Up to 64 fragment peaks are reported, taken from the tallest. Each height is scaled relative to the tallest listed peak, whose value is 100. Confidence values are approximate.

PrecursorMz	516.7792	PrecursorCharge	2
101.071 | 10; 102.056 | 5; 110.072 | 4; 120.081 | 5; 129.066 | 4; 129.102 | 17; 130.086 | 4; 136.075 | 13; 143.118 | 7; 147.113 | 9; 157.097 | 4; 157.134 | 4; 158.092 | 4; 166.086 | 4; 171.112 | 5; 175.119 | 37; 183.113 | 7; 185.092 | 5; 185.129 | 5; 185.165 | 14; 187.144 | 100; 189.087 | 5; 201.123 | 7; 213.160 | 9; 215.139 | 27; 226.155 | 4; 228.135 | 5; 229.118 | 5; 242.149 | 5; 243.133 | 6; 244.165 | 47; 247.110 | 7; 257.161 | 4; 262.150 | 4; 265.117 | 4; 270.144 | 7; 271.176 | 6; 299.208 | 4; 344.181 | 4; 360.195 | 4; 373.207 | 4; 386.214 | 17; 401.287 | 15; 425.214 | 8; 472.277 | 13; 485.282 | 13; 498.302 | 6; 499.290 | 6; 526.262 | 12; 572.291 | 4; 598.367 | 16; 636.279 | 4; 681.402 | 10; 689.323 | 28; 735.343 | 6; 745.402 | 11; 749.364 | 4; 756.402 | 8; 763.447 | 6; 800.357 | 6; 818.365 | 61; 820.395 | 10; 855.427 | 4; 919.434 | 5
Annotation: 158.09 (y1-NH3) | 175.12 (y1) | 189.09 (b2) | 270.14 (b3-H2O) | 373.21 (y6(2+)) | 386.21 (y3) | 485.28 (y4) | 598.37 (y5) | 681.40 (y6-CH4SO) | 745.40 (y6)
Potential peptides:
  STVM(+15.99)IVPNR | near certain
Mods: oxidation on M4
Formula: C43H77N13O14S
Precursor mass error: +0.5 ppm
Share of listed intensity explained: 18%
Organism: Marchantia polymorpha
Stretches of unproven order: S1-T2, P7-N8

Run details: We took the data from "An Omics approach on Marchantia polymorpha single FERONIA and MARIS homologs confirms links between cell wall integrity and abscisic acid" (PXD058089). Sample from Marchantia polymorpha. Sample conditions: run type: fraction series; material: thallus with rhizoids; pooled conditions: Tak-1, Tak-2, Mpfer-1, Mpmri-1; extract: strong cation exchange fractionation; fraction: SCX fraction 6. The enzyme used for digestion was trypsin. Fragment spectra were generated by HCD and measured on Q Exactive Plus.